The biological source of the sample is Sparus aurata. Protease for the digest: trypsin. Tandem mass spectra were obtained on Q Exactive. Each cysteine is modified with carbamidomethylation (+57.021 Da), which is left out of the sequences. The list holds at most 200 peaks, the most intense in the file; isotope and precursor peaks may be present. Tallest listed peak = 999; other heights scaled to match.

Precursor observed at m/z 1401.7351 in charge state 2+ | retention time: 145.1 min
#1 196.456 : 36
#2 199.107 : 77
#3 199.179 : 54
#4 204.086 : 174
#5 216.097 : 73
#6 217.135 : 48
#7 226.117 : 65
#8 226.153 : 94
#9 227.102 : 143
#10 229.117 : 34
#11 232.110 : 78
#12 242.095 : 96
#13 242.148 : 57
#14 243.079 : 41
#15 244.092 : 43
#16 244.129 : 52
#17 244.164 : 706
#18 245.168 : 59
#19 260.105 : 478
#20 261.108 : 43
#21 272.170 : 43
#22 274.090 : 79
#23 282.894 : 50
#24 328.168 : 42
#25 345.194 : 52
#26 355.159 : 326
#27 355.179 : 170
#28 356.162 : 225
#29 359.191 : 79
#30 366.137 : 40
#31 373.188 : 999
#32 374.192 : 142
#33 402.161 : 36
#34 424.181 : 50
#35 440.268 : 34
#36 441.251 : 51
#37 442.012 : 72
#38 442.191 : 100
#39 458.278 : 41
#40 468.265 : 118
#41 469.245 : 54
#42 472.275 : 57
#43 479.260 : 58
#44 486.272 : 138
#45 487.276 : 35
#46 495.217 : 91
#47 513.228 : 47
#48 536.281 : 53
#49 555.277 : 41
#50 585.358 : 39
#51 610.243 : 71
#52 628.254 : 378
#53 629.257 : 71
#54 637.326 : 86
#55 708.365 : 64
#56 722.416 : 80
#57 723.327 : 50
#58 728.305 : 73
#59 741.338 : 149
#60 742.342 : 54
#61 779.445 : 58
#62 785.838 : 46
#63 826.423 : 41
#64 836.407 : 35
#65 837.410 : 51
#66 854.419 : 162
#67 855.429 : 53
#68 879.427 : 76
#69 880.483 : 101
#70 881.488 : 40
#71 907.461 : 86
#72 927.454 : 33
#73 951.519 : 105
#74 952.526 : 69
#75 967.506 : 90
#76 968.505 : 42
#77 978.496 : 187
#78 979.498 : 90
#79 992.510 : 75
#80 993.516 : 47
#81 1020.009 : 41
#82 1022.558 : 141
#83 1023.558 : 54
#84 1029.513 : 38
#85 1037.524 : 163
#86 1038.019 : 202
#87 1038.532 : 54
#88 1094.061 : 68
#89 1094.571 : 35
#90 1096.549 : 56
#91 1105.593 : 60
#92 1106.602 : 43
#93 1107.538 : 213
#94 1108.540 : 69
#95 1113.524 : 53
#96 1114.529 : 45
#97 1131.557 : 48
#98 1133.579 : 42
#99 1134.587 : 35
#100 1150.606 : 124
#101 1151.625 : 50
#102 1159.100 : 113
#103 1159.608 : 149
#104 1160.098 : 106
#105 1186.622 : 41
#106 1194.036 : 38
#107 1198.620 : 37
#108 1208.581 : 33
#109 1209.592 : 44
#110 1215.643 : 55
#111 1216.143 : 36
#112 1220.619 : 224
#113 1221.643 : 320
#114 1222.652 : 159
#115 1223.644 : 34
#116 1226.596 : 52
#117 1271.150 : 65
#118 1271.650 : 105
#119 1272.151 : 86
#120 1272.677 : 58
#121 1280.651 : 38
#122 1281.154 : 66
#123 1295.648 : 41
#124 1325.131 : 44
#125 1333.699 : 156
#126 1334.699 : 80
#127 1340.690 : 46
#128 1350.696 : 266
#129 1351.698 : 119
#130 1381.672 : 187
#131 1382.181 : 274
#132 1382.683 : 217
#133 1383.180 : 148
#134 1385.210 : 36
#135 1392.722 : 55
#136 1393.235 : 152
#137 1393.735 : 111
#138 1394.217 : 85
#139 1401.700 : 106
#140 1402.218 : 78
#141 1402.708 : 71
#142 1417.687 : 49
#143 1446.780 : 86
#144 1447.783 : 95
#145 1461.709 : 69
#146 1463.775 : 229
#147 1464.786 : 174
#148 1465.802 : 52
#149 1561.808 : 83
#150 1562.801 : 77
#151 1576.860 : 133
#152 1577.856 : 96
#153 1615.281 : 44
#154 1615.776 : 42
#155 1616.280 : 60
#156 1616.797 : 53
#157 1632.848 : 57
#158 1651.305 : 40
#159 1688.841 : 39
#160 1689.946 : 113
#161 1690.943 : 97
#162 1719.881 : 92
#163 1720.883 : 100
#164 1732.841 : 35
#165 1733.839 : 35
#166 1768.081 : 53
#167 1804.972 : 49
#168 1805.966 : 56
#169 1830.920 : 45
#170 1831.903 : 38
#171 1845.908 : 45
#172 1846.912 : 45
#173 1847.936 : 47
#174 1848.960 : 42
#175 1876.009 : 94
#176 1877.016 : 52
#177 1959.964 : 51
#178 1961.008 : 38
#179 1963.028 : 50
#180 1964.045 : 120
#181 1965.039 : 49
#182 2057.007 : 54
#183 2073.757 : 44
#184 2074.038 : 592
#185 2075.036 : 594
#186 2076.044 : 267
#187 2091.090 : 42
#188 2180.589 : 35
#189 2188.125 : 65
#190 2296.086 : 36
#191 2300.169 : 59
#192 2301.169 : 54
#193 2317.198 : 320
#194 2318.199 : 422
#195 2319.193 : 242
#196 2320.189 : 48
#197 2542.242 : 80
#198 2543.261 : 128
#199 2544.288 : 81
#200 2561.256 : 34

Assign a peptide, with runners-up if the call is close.
QMLLPEQSADLLLEAQAATGHIIDPK
Certainty: 0.99

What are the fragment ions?
b3 373.19; y2 244.16; b2 260.11; y22 13C 2318.20; PEQSAD internal 628.25; PEQ internal 355.16; y22 2317.20; y12 1221.64; y13 1350.70; y22 13C2 2319.19; y14 1463.78; y14 13C 1464.79; b3-H2O 355.18; y12 13C 1222.65; prec-H2O(2+) 13C 1393.24; y22(2+) 13C 1159.61; PE internal 227.10; b3 13C 374.19; y10 1022.56; b4 486.27; y15 1576.86; y11 1150.61; y13 13C 1351.70; b4-H2O 468.27; y22(2+) 1159.10; y16 1689.95; prec-H2O(2+) 13C2 1393.74; y9 951.52; b24-H2O(2+) 13C 1271.65; y8 880.48; PEQS internal 442.19; y16 13C 1690.94; b2-H2O 242.10; y15 13C 1577.86; y18 1876.01; y2-H2O 226.15; b24-H2O(2+) 13C2 1272.15; y6 722.42; y3 359.19; a2 232.11; PE-CO internal 199.11; QS internal 216.10; PEQSAD internal 13C 629.26; y9 13C 952.53; AAT-H2O internal 226.12; b24-H2O(2+) 1271.15; y22-NH3 2300.17; y2 13C 245.17; HIID internal 479.26; y7 779.45; y4 472.28; y17 13C 1805.97; y23(2+) 1215.64; prec-H2O(2+) 1392.72; b4-NH3 469.25; y22-NH3 13C 2301.17; y10 13C 1023.56; b10 1113.52; y14 13C2 1465.80; y18 13C 1877.02; a3 345.19; b11 1226.60; AAT internal 244.13; y19 1963.03; y17 1804.97; y22 13C3 2320.19; PEQSA internal 513.23; b10 13C 1114.53; b11-H2O 13C 1209.59; b2 13C 261.11; y20 2091.09; y11-NH3 1133.58; b2-NH3 243.08; a4 458.28; y8 13C 881.49; y5 585.36; y23(2+) 13C 1216.14; QSAD internal 402.16; b4 13C 487.28; y11-NH3 13C 1134.59; DL internal 229.12; b8 927.45; b11-H2O 1208.58

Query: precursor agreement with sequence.
Theory gives m/z 1401.7389; the error is then -2.7 ppm.

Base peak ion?
m/z 373.188 = b3; the first 3 residues (QML), charge 1+.